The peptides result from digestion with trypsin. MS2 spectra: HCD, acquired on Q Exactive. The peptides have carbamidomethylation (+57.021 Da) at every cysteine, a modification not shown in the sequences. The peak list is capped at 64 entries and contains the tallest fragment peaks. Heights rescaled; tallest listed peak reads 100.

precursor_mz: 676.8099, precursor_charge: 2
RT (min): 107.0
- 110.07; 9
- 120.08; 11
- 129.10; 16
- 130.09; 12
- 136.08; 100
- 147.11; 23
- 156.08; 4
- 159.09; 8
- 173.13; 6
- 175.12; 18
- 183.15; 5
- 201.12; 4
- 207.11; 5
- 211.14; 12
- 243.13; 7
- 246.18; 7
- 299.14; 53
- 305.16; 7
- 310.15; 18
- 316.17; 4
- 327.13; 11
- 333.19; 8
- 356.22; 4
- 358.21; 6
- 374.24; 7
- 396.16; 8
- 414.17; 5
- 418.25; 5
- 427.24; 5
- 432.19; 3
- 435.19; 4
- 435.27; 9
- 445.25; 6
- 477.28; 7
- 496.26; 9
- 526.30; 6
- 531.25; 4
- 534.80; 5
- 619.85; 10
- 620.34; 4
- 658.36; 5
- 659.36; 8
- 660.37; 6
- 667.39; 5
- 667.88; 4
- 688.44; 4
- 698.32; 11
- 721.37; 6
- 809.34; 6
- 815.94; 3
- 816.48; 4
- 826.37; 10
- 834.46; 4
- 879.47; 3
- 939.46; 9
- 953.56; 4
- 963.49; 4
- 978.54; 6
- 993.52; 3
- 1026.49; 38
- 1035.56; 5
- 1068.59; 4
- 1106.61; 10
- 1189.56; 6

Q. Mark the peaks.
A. 129.10 = y1-H2O, 130.09 = y1-NH3, 136.08 = imm Y, 147.11 = y1, 159.09 = imm W, 173.13 = int(SL-CO), 201.12 = int(SL), 299.14 = a2, 316.17 = y2-NH3, 327.13 = b2, 333.19 = y2, 396.16 = b3-H2O, 414.17 = b3, 496.26 = y3, 698.32 = y5, 809.34 = y6-NH3, 826.37 = y6, 939.46 = y7, 1026.49 = y8, 1189.56 = y9

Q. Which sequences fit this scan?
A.
1. YYSLQSDYWK - 0.99